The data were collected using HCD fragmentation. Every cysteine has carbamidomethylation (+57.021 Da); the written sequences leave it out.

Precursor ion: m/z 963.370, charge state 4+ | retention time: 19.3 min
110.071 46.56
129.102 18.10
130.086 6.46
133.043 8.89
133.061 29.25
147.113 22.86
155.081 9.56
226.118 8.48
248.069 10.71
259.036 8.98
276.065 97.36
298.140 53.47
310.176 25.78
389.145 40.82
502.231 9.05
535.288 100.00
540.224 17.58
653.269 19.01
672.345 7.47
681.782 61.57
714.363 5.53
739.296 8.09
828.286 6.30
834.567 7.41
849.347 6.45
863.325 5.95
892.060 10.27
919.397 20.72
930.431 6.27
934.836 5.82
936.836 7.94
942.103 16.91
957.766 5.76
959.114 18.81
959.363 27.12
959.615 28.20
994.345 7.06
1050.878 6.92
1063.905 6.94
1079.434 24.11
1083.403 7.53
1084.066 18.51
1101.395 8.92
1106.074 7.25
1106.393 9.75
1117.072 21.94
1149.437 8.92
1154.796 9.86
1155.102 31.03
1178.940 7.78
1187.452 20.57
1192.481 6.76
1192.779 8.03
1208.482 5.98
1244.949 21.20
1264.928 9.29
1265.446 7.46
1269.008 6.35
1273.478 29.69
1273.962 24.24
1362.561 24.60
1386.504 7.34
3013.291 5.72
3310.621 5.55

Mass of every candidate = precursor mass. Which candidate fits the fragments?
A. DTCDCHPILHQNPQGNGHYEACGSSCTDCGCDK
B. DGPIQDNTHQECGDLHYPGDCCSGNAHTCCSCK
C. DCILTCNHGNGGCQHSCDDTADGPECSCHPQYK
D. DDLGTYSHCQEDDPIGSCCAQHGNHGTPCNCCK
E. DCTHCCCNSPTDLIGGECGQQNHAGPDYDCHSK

C. Matched fragment ions of the b and y series: 1 for A, 1 for B, 26 for C, 3 for D and 3 for E.

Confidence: near certain
Annotated peaks: y(1) +K at 147.113, y(2) +Y at 310.176, y(4) +PQ at 535.288, y(5) +H at 672.345, y(7) +SC at 919.397, y(8) +C at 1079.434, y(8)++ at 540.224, y(9) +E at 1208.482, y(10)++ +P at 653.269, y(11) +G at 1362.561, y(11)++ at 681.782, y(12)++ +D at 739.296, y(18)++ at 1063.905, y(28)+++ at 1083.403, y(29)+++ +T at 1117.072, y(30)+++ +L at 1154.796, y(31)+++ +I at 1192.481, b(2) +DC at 276.065, b(3) +I at 389.145, b(4) +L at 502.231, b(19)++ at 1101.395, b(21)++ +TA at 1187.452, b(22)++ +D at 1244.949, b(23)++ +G at 1273.478, b(25)++ +PE at 1386.504, b(29)+++ at 1106.074, y(1)-H2O at 129.102, y(1)-NH3 at 130.086, b(21)-NH3++ at 1178.940, b(23)-NH3++ at 1264.928, a(2) at 248.069, prec-NH3++++ at 959.114, int. GP at 155.081, int. PQ at 226.118, imm. H at 110.071, imm. C(cam) at 133.043, prec-NH3++++ 13C at 959.363, prec-NH3++++ 13C2 at 959.615